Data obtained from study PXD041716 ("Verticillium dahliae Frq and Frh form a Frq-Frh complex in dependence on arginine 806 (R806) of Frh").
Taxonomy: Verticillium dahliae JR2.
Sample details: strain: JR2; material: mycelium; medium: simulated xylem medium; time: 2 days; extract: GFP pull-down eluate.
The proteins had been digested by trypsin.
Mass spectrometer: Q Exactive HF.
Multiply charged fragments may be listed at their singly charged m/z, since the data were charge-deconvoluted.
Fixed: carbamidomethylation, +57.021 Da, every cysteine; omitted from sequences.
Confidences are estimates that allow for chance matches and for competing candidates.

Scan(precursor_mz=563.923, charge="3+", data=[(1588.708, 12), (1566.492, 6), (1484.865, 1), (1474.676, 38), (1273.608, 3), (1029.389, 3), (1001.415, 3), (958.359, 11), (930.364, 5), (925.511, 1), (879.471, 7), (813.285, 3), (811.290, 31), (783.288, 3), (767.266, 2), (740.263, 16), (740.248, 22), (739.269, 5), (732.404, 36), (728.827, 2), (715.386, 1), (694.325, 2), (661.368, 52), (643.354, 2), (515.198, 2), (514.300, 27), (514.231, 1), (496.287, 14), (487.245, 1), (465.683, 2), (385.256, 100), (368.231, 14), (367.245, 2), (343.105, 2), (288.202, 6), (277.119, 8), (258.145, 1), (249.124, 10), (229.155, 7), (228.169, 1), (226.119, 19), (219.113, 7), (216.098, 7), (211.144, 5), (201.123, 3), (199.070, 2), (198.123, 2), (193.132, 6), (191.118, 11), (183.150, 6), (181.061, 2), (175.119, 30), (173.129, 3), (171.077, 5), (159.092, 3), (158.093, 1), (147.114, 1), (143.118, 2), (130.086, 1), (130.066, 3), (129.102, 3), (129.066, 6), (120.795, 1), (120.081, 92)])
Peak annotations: 120.08 = imm. F, 158.09 = y1-NH3+, 159.09 = imm. W, 175.12 = y1+, 183.15 = int(PI-CO), 191.12 = int(AF-CO), 193.13 = y3++, 199.07 = b2-NH3+, 211.14 = int(PI), 216.10 = b2+, 219.11 = int(AF), 249.12 = int(FE-CO), 277.12 = int(FE), 288.20 = y2+, 367.25 = y3-H2O+, 368.23 = y3-NH3+, 385.26 = y3+, 496.29 = y4-H2O+, 514.30 = y4+, 643.35 = y5-H2O+, 661.37 = y5+, 694.33 = y11++, 715.39 = y6-NH3+, 728.83 = y12-H2O++, 732.40 = y6+, 740.26 = b6+, 811.29 = b7+, 879.47 = y7+, 958.36 = b8+, 1001.42 = a9+, 1029.39 = b9+, 1273.61 = y10+, 1474.68 = y12+, 1588.71 = y13+
Leading candidate: TNSNWDAFAFEPIR with a sodium ion in place of a proton (+21.982 Da) (unlocalised)
Estimated confidence: high, 90%
Source protein: Thiamine thiazole synthase (thi4, U6EAH4) | Residues: 35-48 | Organism: Verticillium dahliae | Measured neutral mass: 1688.747 Da